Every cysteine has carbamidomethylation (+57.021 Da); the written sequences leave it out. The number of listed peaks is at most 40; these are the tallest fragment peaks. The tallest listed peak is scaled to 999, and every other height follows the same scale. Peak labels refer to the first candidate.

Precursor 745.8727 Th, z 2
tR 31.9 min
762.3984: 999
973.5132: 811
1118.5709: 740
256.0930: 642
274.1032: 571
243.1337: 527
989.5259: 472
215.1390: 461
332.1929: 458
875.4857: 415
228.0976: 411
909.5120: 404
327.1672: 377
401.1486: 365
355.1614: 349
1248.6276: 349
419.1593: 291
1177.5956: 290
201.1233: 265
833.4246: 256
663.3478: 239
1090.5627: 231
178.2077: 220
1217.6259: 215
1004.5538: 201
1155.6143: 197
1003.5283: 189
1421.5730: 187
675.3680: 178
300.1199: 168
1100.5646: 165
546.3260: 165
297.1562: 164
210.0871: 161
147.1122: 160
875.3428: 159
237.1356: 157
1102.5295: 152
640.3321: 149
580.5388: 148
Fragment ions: 147.1122 y(1) +K, 332.1929 y(3) +NA, 546.3260 y(5) +TI, 675.3680 y(6) +E, 762.3984 y(7) +S, 875.4857 y(8) +L, 989.5259 y(9) +N, 1118.5709 y(10) +E, 1217.6259 y(11) +V, 274.1032 b(3) +DGT, 201.1233 y(2)-NH3, 1100.5646 y(10)-H2O, 256.0930 b(3)-H2O, 355.1614 b(4)-H2O, 215.1390 int TI
Plausible peptides:
#1 DGTVENLSETINAK 0.99
Formula: C61H103N17O26
Calculated monoisotopic mass: 1489.7260 Da
Intensity explained: 48%
Protein match: PKD domain containing protein (Fjoh_1123, A5FKW5)
Measured neutral mass: 1489.731 Da
Order not shown by the fragments: D1-T3, T10-I11, N12-A13

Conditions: Species sampled: Flavobacterium johnsoniae UW101. The digest was prepared with trypsin. Instrument: Orbitrap Fusion Lumos.